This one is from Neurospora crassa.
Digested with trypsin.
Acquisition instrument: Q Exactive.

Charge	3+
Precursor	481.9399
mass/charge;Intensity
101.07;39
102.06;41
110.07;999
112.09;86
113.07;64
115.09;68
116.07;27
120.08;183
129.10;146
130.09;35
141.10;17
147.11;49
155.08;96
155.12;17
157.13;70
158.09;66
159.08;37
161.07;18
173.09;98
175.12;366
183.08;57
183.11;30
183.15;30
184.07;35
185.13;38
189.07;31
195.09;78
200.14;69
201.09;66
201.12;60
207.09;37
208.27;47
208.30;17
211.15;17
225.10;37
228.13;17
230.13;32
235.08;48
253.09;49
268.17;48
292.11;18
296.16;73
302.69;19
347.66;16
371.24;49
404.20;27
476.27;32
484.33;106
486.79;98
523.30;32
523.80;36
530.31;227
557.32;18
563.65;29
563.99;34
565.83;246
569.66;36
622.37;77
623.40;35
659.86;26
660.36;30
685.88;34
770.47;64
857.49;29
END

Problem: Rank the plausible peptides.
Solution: EALASGQFRPLVR (prob. 99%)

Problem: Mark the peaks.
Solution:
ion	m/z
y_1	175.12
y_10++	565.83
y_9++	530.31
Imm-F	120.08
y_4	484.33
a_2	173.09
y_8++	486.79
Imm-R-NH3	112.09
y_11++	622.37
b_3-H2O	296.16
y_1-NH3	158.09
b_2	201.09
y_6-NH3	770.47
b_2-H2O	183.08
a_1	102.06
Imm-Q	101.07
y_5-NH3	623.40
p-NH3+++	476.27
y_10-NH3++	557.32

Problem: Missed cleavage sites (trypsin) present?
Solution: Zero.